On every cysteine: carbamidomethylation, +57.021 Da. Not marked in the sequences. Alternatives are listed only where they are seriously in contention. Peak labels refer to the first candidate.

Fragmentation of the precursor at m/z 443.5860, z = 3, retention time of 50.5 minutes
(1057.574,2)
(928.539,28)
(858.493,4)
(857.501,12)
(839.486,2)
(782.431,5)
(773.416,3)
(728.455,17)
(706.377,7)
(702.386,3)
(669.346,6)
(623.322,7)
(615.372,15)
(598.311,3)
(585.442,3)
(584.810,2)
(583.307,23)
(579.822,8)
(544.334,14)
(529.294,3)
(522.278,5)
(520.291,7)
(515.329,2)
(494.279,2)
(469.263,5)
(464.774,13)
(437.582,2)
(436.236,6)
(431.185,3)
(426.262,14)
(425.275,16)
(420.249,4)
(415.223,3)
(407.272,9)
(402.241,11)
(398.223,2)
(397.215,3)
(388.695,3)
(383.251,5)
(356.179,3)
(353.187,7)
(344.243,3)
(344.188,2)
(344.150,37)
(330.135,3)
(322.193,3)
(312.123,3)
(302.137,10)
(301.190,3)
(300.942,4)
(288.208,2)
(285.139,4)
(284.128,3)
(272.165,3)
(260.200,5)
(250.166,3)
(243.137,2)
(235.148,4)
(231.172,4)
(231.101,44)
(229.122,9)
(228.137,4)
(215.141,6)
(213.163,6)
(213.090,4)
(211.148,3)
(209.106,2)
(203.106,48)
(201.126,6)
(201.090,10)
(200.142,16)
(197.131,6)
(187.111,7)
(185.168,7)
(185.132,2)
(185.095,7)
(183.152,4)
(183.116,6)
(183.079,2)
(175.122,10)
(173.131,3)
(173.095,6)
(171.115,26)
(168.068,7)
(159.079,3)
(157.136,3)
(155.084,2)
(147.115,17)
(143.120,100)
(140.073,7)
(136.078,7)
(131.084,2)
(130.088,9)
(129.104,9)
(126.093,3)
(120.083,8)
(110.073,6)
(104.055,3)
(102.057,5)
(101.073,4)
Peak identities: y1 +K at 147.115, y2 +L at 260.200, y3 +F at 407.272, y4 +H at 544.334, y5 +A at 615.372, y6 +L at 728.455, y7 +E at 857.501, y8 +A at 928.539, y8++ at 464.774, y9 +E at 1057.574, y9++ at 529.294, y10++ +T at 579.822, b2 +AV at 171.115, b3 +T at 272.165, y1-H2O at 129.104, y1-NH3 at 130.088, y7-H2O at 839.486, y7-H2O++ at 420.249, y9-H2O++ at 520.291, a2 at 143.120, p-H2O+++ at 437.582, int. TEA-H2O at 284.128, int. TEA at 302.137, int. EAE-H2O at 312.123, int. LAH at 322.193, int. EAE at 330.135, int. AHF at 356.179, int. HFL at 398.223, int. TEAE at 431.185, int. LAHF at 469.263, immonium E at 102.057, immonium H at 110.073, immonium F at 120.083
Call: AVTEAELAHFLK
Confidence in the match: high
Modified residues: none | Calculated monoisotopic mass: 1327.7136 Da | Bonds covered: 10 of 11 | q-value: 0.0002 | Taxon: Brochothrix thermosphacta | Observed mass: 1327.736 Da

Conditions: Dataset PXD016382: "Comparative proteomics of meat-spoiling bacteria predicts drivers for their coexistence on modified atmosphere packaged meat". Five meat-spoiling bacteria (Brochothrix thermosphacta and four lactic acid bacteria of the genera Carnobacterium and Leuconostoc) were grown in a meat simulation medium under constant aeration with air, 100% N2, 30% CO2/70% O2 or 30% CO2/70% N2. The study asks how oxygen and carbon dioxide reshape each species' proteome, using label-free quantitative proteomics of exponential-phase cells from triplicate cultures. Experimental condition: material: bacterial cells; medium: meat simulation medium; time: exponential growth phase. Digestion: trypsin. These are HCD spectra acquired on Q Exactive HF-X.